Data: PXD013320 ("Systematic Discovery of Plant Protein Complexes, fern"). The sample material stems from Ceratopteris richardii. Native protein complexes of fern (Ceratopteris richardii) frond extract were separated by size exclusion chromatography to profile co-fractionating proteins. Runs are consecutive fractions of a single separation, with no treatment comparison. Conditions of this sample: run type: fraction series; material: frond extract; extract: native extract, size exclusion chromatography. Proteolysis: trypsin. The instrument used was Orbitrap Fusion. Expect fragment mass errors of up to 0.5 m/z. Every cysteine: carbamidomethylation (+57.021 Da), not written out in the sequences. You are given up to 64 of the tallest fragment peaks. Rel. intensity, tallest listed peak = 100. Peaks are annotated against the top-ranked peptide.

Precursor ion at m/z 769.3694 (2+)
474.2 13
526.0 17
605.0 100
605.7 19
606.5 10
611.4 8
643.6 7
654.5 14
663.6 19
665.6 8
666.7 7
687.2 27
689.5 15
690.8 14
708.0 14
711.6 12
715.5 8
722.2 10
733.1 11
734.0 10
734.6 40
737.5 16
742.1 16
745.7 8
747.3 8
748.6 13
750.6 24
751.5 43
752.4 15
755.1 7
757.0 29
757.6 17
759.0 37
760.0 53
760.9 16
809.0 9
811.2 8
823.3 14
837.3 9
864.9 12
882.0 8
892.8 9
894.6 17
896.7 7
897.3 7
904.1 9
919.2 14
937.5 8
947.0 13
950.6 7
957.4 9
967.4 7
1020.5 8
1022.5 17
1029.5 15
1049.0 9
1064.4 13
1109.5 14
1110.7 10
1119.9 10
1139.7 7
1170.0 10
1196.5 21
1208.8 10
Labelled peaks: y5 at 722.2; y6 at 823.3; y9 at 1022.5; y10 at 1109.5; y11 at 1196.5; b8 at 715.5; parent-H2O²⁺ at 760.0; y10+i at 1110.7
What it could be:
1. VNQSSGAATEM[Oxidation]WIK (90%)
Elemental formula: C65H104N18O23S; Theoretical neutral mass: 1536.7242 Da; Error: +0.0 ppm; Share of listed intensity explained: 15%; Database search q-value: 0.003; Source protein: ATP-dependent Clp protease proteolytic subunit (KP509_03G040500, A0A8T2UZ33); Protein's organism: Ceratopteris richardii; Residues the ladder does not order: V1-Q3, G6-A8, E10-K14